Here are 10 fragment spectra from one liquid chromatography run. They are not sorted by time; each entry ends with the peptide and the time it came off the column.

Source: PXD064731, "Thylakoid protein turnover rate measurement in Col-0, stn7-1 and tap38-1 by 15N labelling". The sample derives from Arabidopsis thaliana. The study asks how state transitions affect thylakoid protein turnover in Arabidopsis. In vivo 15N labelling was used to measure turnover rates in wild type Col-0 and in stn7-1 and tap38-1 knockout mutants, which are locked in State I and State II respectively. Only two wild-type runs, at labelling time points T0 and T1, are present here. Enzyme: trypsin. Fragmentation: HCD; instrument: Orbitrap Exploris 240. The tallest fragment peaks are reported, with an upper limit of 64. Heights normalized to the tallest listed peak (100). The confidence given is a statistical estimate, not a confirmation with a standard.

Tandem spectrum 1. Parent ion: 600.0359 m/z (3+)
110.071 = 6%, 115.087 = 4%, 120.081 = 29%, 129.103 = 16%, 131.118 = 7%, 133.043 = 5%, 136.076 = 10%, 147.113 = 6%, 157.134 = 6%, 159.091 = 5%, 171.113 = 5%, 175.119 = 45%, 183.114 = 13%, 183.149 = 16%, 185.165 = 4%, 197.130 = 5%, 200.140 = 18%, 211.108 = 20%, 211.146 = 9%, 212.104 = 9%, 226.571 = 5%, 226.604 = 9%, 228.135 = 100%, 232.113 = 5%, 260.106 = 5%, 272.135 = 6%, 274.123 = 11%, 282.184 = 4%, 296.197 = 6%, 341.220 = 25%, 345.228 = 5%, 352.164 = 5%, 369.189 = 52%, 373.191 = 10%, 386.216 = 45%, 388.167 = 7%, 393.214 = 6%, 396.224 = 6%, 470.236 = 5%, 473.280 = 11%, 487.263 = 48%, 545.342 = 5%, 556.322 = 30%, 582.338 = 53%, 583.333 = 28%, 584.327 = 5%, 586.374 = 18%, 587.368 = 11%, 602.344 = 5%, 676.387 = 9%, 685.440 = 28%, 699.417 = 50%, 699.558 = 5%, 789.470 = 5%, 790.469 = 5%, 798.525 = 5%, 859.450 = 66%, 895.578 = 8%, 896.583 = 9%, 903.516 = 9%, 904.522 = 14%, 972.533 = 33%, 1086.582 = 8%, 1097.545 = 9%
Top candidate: KVFGLMINPLVLQGIR, firm
Ion assignments:
120.08	imm F
175.12	y1+
211.15	b2-NH3+
345.23	y3+
473.28	y4+
545.34	b5+
586.37	y5+
676.39	b6+
685.44	y6+
789.47	b7+
798.53	y7+
895.58	y8+
896.58	y8+ M+1
903.52	b8+
tR = 69.7 min

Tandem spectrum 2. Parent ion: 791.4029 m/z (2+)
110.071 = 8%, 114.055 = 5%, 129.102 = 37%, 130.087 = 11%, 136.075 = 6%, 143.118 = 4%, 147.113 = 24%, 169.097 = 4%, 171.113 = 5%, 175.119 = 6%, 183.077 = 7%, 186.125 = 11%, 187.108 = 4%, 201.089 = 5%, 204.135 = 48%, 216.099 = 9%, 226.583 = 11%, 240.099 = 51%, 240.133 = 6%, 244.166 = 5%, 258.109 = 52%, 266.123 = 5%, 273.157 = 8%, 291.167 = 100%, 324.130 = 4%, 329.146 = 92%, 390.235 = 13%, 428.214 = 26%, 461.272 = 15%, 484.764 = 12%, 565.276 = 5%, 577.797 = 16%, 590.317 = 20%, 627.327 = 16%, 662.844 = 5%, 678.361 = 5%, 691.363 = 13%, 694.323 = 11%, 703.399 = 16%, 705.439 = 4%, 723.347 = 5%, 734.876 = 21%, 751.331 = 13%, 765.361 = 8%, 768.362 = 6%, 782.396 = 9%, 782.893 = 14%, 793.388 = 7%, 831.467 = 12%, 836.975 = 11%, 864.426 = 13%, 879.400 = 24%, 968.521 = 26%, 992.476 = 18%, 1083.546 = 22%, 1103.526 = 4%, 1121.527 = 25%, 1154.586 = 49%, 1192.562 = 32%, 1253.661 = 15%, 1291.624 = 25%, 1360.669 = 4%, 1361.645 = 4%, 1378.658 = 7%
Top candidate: (+42.01)-ASGAVADHQIEAVSGK, firm
Ion assignments:
110.07	imm H
114.06	b1+
129.10	y1-H2O+
130.09	y1-NH3+
143.12	internal AV-CO
147.11	y1+
171.11	internal AV
183.08	b2-H2O+
186.13	y2-H2O+
187.11	y2-NH3+
201.09	b2+
204.14	y2+
216.10	internal SGA
240.10	b3-H2O+
258.11	b3+
273.16	y3-H2O+
291.17	y3+
324.13	internal ADH
329.15	b4+
390.24	y4+
428.21	b5+
461.27	y5+
484.76	y9++
577.80	y11++
590.32	y6+
627.33	y12++
662.84	y13++
691.36	y14++
703.40	y7+
723.35	a8+
734.88	y15++
751.33	b8+
782.40	parent-H2O++
782.89	parent-NH3++
831.47	y8+
879.40	b9+
968.52	y9+
992.48	b10+
1083.55	y10+
1103.53	b11-H2O+
1121.53	b11+
1154.59	y11+
1192.56	b12+
1253.66	y12+
1291.62	b13+
1360.67	b14-H2O+
1361.65	b14-NH3+
1378.66	b14+
tR = 29.8 min

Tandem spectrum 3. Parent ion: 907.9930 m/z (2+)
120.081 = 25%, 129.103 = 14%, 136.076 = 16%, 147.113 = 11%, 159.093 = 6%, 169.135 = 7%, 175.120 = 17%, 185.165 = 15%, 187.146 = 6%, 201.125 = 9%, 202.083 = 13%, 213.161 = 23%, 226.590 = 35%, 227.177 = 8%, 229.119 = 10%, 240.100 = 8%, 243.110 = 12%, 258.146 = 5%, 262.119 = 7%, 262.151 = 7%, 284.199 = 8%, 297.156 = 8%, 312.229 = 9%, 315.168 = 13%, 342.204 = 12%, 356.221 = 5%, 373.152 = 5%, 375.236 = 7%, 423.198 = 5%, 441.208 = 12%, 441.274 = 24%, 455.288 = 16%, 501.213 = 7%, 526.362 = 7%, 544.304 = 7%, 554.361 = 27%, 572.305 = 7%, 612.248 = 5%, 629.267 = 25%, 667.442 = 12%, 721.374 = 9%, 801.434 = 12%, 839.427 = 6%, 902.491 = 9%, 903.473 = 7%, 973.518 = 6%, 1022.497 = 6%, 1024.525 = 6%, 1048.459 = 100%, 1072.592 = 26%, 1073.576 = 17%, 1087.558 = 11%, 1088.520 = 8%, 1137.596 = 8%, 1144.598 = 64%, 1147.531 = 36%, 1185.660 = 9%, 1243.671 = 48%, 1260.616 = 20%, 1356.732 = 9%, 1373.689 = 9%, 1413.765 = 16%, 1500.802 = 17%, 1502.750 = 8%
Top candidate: NSLSGIVGNQVEELLSR, firm
Ion assignments:
175.12	y1+
202.08	b2+
258.15	internal LSG
262.15	y2+
297.16	b3-H2O+
315.17	b3+
356.22	internal ELL
375.24	y3+
441.21	b5-H2O+
572.31	b6+
973.52	y8+
1144.60	y10+
1243.67	y11+
1356.73	y12+
1413.77	y13+
1500.80	y14+
tR = 71.0 min

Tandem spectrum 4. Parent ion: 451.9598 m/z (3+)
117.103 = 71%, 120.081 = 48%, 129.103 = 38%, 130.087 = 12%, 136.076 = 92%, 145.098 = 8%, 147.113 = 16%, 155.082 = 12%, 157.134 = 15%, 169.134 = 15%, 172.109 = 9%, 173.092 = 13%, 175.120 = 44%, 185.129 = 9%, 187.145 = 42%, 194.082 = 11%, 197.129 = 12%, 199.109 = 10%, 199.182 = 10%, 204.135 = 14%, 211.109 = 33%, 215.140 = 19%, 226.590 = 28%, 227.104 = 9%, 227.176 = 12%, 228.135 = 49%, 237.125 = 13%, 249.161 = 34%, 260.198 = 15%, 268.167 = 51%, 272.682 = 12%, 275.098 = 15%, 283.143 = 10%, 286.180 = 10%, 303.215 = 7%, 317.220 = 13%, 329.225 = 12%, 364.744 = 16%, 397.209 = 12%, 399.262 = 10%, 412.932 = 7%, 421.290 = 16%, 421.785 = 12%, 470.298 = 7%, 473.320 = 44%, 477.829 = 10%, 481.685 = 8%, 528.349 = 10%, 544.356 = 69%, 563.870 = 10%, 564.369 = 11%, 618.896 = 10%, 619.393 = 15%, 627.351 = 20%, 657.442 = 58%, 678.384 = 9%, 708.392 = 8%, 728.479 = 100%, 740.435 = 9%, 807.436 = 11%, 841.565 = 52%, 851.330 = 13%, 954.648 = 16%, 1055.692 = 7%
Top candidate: VQATLLALAGLKR, firm
Ion assignments:
145.10	internal AT-CO
155.08	internal AT-H2O
157.13	internal LA-CO
173.09	internal AT
175.12	y1+
185.13	internal LA
187.15	internal TL-CO
197.13	internal TL-H2O
199.18	internal LL-CO
211.11	b2-NH3+
215.14	internal TL
227.18	internal LL
228.14	b2+
272.68	y5++
303.22	y2+
329.23	y6++
364.74	y7++
399.26	internal ATLL
421.29	y8++
473.32	y4+
477.83	y9++
528.35	y10++
544.36	y5+
563.87	y11++
564.37	y11++ M+1
618.90	y12-H2O++
619.39	y12-NH3++
657.44	y6+
728.48	y7+
841.57	y8+
954.65	y9+
1055.69	y10+
tR = 46.6 min

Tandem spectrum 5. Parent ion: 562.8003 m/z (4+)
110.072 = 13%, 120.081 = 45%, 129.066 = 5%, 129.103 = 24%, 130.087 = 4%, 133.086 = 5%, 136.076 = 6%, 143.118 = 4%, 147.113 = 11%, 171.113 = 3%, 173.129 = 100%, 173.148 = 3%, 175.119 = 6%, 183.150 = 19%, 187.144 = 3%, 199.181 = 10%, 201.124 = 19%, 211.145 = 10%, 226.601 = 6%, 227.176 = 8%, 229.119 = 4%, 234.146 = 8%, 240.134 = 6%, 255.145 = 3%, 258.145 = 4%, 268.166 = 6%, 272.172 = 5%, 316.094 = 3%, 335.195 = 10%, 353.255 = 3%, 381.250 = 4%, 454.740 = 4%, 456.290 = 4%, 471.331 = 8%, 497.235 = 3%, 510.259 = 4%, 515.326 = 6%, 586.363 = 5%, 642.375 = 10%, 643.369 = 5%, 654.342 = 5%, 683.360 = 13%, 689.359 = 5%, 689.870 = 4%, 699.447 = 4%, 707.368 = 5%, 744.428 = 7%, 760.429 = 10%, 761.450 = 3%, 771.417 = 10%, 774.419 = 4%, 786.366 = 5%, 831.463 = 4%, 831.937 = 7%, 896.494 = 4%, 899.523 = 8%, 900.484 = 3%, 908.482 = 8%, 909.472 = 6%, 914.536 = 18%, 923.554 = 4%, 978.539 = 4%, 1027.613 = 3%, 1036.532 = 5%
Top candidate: SLGAEKDGLDIIQHEWALPR, firm
Ion assignments:
110.07	imm H
129.07	internal GA
143.12	internal LG-CO
171.11	internal LG
173.13	a2+
175.12	y1+
183.15	internal LP-CO
199.18	internal II-CO
201.12	b2+
211.15	internal LP
227.18	internal II
229.12	internal LD
240.13	b3-H2O+
255.15	y2-NH3+
258.15	b3+
272.17	y2+
454.74	y7++
456.29	y4+
510.26	y8-NH3++
642.38	y5+
683.36	y18+++
689.36	y11++
771.42	y6+
774.42	y13++
831.94	y14++
908.48	y7+
1036.53	y8+
tR = 54.9 min

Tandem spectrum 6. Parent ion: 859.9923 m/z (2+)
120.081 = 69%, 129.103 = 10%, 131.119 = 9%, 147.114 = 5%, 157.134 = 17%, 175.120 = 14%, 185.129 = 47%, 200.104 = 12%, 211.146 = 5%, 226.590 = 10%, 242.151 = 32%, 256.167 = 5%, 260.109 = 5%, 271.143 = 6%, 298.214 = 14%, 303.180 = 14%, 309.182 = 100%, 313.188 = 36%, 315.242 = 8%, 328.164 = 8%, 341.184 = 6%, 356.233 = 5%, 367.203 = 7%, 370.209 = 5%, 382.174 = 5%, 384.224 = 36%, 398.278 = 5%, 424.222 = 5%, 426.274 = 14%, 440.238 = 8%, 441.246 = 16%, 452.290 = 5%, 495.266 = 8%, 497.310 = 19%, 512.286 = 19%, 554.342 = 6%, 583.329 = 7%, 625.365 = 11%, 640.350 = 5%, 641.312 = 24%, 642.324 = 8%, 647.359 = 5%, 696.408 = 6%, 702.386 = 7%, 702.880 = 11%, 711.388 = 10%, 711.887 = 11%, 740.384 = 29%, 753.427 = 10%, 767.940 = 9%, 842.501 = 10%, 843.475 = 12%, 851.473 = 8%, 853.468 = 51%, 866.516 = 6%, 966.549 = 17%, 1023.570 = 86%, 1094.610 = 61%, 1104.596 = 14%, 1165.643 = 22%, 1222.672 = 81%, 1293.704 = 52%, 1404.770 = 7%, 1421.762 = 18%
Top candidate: IAIQAGAAGIIVSNHGAR, firm
Ion assignments:
157.13	a2+
175.12	y1+
185.13	b2+
200.10	internal QA
242.15	internal IQ
271.14	internal AGAA
298.21	b3+
303.18	y3+
313.19	internal AIQ
328.16	internal QAGA
370.21	internal IQAG
384.22	internal AIQA
398.28	a4+
426.27	b4+
440.24	y4+
497.31	b5+
512.29	y10++
583.33	y12++
625.37	b7+
641.31	y6+
647.36	y14++
696.41	b8+
702.39	y15-H2O++
702.88	y15-NH3++
711.39	y15++
711.89	y15++ M+1
740.38	y7+
753.43	b9+
767.94	y16++
851.47	parent-NH3++
853.47	y8+
866.52	b10+
966.55	y9+
1023.57	y10+
1094.61	y11+
1165.64	y12+
1222.67	y13+
1293.70	y14+
1421.76	y15+
tR = 36.2 min

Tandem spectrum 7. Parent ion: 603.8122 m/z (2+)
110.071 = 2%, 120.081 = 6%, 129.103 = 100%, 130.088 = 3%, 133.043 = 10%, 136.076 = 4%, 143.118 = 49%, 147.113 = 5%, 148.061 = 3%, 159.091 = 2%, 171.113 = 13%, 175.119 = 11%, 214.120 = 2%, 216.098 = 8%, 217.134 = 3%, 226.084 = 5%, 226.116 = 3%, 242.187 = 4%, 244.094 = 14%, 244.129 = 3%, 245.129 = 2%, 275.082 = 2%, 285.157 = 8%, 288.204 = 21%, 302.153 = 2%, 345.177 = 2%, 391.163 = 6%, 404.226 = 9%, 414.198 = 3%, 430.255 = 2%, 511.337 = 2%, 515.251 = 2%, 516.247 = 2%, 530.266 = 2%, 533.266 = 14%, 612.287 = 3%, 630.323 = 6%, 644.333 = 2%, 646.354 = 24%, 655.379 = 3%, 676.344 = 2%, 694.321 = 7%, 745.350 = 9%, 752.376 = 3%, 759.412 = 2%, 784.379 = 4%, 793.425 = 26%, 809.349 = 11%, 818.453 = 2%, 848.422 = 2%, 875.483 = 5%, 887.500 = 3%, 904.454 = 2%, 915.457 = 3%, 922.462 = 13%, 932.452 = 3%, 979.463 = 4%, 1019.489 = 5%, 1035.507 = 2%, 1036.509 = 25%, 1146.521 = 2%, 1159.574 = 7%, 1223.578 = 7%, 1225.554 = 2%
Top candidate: AVNEFLETQR, firm
Ion assignments:
120.08	imm F
143.12	a2+
171.11	b2+
175.12	y1+
214.12	internal VN
216.10	internal NE-CO
226.08	internal NE-H2O
244.09	internal NE
285.16	b3+
391.16	internal NEF
404.23	y3+
414.20	b4+
516.25	y4-NH3+
533.27	y4+
646.35	y5+
793.43	y6+
904.45	b8+
922.46	y7+
1019.49	y8-NH3+
1036.51	y8+
tR = 29.5 min

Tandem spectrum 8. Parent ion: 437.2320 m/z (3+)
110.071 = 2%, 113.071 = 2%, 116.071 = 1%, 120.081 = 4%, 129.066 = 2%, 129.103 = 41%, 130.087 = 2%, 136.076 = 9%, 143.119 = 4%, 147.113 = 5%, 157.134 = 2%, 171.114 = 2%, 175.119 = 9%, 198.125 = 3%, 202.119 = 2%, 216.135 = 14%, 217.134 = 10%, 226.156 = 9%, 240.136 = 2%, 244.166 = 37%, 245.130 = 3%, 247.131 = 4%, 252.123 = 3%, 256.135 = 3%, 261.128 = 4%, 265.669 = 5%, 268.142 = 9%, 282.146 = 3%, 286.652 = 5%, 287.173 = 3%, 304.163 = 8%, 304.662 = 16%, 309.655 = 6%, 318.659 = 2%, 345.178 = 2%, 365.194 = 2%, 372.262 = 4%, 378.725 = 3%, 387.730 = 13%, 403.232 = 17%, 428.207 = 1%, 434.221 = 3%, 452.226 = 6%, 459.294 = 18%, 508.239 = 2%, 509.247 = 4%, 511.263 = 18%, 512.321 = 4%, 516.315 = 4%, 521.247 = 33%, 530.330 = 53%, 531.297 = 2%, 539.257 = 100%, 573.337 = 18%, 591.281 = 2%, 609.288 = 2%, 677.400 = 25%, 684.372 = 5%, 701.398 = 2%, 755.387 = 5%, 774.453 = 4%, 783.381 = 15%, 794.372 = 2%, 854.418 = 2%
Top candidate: SKEYTQGLVER, firm
Ion assignments:
136.08	imm Y
175.12	y1+
198.13	b2-H2O+
202.12	y3++
216.14	b2+
287.17	y5++
304.16	y2+
345.18	b3+
403.23	y3+
508.24	b4+
516.32	y4+
573.34	y5+
591.28	b5-H2O+
609.29	b5+
684.37	y6-NH3+
701.40	y6+
794.37	b7+
tR = 18.6 min

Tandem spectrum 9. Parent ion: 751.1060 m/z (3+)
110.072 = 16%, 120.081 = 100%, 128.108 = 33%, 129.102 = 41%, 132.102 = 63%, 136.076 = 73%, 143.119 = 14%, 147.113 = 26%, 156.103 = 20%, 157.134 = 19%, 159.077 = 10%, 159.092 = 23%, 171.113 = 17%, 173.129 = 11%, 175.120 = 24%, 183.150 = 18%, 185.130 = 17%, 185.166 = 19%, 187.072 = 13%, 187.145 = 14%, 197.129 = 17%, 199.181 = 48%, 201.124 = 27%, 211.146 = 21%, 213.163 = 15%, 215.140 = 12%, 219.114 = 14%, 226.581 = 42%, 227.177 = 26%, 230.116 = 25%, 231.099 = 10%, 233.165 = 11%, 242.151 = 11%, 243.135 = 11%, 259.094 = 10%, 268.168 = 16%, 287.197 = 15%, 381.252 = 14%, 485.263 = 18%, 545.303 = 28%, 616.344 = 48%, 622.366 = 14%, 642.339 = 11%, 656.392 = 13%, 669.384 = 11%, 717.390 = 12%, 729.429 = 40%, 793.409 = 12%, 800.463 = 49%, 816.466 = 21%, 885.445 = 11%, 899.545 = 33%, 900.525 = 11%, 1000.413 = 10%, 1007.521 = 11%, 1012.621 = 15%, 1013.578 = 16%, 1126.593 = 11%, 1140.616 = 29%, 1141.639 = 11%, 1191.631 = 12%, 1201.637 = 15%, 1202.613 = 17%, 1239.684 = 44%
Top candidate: ILEEIAVDKEVIVALANANVK, firm
Ion assignments:
129.10	y1-H2O+
147.11	y1+
199.18	a2+
227.18	b2+
485.26	b4+
545.30	y5+
616.34	y6+
669.38	b6+
729.43	y7+
800.46	y8+
899.55	y9+
1012.62	y10+
1140.62	b10+
1239.68	b11+
tR = 73.3 min

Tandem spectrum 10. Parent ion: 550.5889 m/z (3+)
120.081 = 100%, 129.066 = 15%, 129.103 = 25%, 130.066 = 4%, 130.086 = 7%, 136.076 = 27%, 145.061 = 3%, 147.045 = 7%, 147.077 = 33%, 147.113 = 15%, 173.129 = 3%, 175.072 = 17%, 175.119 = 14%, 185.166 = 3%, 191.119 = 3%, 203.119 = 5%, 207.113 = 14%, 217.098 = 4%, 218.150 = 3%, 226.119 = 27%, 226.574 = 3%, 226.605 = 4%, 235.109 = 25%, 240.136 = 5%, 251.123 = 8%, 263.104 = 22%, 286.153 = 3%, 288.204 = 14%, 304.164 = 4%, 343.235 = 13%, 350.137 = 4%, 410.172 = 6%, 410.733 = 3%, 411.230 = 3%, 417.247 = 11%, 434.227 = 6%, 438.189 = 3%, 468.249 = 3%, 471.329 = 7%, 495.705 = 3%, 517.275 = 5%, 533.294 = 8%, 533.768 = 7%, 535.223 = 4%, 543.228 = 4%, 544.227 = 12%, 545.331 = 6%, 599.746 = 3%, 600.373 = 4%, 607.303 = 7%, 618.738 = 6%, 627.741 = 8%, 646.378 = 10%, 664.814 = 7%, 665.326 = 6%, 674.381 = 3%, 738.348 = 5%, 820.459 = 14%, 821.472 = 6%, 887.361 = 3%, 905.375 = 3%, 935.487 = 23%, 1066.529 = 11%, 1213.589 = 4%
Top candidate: SSFDFMDGYEKPVK, firm
Ion assignments:
120.08	imm F
129.10	y1-H2O+
130.09	y1-NH3+
136.08	imm Y
147.08	a2+
147.11	y1+
175.07	b2+
207.11	internal SF-CO
217.10	internal SF-H2O
235.11	internal SF
263.10	internal FD
343.24	y3+
350.14	internal SFD
410.17	internal FDF
410.73	y7++
468.25	y8++
471.33	y4+
533.77	y9++
600.37	y5+
607.30	y10++
664.81	y11++
738.35	y12++
820.46	y7+
935.49	y8+
1066.53	y9+
1213.59	y10+
tR = 41.3 min